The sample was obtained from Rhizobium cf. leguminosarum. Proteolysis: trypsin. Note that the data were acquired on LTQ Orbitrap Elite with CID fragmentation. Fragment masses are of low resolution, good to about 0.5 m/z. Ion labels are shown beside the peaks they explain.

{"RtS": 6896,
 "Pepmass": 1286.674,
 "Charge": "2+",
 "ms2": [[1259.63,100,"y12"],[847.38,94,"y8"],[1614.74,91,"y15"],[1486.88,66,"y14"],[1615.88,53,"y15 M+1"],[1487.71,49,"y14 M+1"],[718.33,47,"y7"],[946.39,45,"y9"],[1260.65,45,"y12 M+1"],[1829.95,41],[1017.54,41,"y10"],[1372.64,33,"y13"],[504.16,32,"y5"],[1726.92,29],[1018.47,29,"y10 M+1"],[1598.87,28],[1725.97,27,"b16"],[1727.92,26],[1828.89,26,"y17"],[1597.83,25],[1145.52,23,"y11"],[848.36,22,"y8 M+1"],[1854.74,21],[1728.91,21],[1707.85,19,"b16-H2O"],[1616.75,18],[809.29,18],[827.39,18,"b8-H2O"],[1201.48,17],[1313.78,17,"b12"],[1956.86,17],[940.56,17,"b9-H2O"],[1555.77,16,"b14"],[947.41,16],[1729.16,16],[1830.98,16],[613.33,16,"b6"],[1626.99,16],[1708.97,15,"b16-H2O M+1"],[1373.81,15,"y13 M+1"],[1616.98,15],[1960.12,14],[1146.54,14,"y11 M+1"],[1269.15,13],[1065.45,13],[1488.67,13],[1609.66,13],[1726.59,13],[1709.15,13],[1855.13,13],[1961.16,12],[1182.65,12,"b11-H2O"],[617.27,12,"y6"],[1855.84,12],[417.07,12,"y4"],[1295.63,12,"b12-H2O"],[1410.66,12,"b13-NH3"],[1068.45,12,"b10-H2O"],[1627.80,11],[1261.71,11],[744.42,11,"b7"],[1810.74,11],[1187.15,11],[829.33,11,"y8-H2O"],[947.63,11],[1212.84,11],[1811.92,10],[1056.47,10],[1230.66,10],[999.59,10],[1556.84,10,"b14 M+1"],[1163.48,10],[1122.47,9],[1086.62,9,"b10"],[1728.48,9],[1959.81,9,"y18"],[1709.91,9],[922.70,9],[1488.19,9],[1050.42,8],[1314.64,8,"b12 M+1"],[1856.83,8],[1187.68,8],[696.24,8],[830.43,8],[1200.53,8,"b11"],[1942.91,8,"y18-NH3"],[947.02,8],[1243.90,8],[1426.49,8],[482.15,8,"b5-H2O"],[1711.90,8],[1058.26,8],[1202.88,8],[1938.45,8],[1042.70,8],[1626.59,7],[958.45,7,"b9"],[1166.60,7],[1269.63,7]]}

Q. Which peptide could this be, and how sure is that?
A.
- LSELGLMTIQNINQAVETLSGGQR | 99%

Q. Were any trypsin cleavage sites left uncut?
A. No missed sites.

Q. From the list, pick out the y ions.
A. y4, y5, y6, y7, y8, y9, y10, y11, y12, y13, y14, y15, y17 and y18.

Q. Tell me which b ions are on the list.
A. b6, b7, b9, b10, b11, b12, b14 and b16.